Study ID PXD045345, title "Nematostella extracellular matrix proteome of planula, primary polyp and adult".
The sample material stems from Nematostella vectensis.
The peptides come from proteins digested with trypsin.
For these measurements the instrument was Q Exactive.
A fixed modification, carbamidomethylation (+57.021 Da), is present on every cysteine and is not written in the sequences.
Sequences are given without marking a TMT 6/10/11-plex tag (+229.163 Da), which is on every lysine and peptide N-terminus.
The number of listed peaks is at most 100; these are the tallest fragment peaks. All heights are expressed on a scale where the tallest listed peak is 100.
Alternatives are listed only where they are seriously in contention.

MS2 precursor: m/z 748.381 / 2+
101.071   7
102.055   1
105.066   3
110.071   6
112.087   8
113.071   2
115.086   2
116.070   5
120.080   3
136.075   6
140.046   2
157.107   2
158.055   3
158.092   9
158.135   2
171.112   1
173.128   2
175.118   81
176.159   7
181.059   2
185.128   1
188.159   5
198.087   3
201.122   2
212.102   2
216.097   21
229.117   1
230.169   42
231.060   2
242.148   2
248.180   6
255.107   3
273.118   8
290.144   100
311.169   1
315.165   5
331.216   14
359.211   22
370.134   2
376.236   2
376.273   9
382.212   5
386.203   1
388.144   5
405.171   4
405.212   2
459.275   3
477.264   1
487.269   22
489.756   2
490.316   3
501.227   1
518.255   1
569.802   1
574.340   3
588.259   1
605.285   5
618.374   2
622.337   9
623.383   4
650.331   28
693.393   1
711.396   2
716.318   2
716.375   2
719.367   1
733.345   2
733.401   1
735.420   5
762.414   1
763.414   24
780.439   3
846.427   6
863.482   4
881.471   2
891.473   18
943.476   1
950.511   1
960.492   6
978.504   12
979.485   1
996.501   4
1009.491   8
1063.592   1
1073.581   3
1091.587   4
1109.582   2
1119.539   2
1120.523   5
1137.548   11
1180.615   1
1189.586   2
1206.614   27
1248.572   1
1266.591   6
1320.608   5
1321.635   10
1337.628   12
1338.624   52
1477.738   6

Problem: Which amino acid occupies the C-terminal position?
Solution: Arginine [R].

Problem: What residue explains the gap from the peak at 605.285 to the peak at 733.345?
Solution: The peaks are 128.060 apart, matching glutamine (Q) with residue mass 128.059.

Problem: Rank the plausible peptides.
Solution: EQYLQSIDDR (very high)

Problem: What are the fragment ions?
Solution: 101.071 imm Q; 102.055 imm E; 112.087 imm R-17; 136.075 imm Y; 157.107 y1-18; 158.092 y1-17; 173.128 int SI-28; 175.118 y1; 198.087 int QS-18; 201.122 int SI; 216.097 int QS; 229.117 int ID; 230.169 intact tag; 231.060 int DD; 242.148 int LQ; 273.118 y2-17; 290.144 y2; 331.216 a1; 359.211 b1; 388.144 y3-17; 405.171 y3; 405.212 int QYL; 459.275 a2; 487.269 b2; 501.227 y4-17; 518.255 y4; 588.259 y5-17; 605.285 y5; 622.337 a3; 650.331 b3; 716.318 y6-17; 733.345 y6; 735.420 a4; 763.414 b4; 846.427 y7; 863.482 a5; 891.473 b5; 950.511 a6; 960.492 b6-18; 978.504 b6; 1009.491 y8; 1063.592 a7; 1073.581 b7-18; 1091.587 b7; 1119.539 y9-18; 1120.523 y9-17; 1137.548 y9; 1189.586 b8-17; 1206.614 b8; 1321.635 b9

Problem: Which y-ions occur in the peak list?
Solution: y1, y2, y3, y4, y5, y6, y7, y8 and y9.

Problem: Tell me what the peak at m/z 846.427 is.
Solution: At m/z 846.427 the ion is y7, which denotes the last 7 residues (LQSIDDR), charge 1+.

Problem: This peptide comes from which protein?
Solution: Succinate dehydrogenase [ubiquinone] iron-sulfur subunit, mitochondrial (NEMVEDRAFT_v1g181975, A7RU24), residues 169 to 178.

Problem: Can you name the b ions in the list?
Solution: b1, b2, b3, b4, b5, b6, b7, b8 and b9.